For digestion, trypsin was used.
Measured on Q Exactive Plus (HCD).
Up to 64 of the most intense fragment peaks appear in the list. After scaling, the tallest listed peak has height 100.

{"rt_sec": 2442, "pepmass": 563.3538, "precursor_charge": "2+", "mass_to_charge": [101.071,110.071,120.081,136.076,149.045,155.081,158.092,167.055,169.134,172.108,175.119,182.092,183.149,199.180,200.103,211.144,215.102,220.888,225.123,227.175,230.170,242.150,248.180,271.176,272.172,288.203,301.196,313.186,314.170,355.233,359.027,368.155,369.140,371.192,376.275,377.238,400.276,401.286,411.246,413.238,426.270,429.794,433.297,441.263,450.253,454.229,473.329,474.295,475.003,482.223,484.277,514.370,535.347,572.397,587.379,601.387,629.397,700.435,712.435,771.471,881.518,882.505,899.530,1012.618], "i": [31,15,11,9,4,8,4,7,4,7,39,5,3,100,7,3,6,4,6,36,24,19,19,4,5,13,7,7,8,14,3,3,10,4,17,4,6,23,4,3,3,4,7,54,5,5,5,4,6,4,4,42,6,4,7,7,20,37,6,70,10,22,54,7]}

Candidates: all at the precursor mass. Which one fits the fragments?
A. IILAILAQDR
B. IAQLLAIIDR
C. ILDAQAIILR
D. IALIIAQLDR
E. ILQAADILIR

The peptide is ILQAADILIR (E).

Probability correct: 99%
Fragment annotation:
175.119 y_1
288.203 y_2
401.286 y_3
514.370 y_4
629.397 y_5
700.435 y_6
771.471 y_7
899.530 y_8
1012.618 y_9
227.175 b_2
355.233 b_3
426.270 b_4
158.092 y_1-NH3
271.176 y_2-NH3
377.238 y_7-H2O^2
881.518 y_8-H2O
882.505 y_8-NH3
441.263 y_8-H2O^2
199.180 a_2
172.108 int QA-CO
200.103 int QA
242.150 int LQ
313.186 int LQA
371.192 int AADI
413.238 int ADIL
101.071 imm. Q